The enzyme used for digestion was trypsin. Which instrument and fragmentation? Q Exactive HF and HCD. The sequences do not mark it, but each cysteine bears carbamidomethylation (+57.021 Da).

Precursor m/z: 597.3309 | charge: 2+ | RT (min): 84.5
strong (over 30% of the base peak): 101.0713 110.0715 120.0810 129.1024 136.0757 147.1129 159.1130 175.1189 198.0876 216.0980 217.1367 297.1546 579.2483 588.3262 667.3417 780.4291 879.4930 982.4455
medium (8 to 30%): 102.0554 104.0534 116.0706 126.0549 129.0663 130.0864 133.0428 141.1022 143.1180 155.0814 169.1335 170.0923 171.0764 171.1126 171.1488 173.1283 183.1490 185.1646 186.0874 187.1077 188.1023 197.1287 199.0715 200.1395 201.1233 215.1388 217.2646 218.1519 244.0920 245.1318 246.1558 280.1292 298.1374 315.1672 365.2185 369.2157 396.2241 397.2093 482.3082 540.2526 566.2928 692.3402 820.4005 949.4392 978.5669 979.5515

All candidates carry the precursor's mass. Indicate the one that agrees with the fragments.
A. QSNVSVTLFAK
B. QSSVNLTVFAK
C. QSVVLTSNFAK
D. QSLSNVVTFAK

Candidate C.

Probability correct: 99%
Peak identities:
101.0713  a_1
120.0810  immonium F
129.1024  y_1-H2O
130.0864  y_1-NH3
147.1129  y_1
159.1130  internal SV-CO
187.1077  internal SV
188.1023  a_2
197.1287  internal LT-H2O
198.0876  b_2-H2O
199.0715  b_2-NH3
200.1395  y_2-H2O
201.1233  y_2-NH3
215.1388  internal LT
216.0980  b_2
218.1519  y_2
297.1546  b_3-H2O
298.1374  b_3-NH3
315.1672  b_3
365.2185  y_3
396.2241  b_4-H2O
397.2093  b_4-NH3
566.2928  y_5
588.3262  prec-H2O++
667.3417  y_6
780.4291  y_7
879.4930  y_8
978.5669  y_9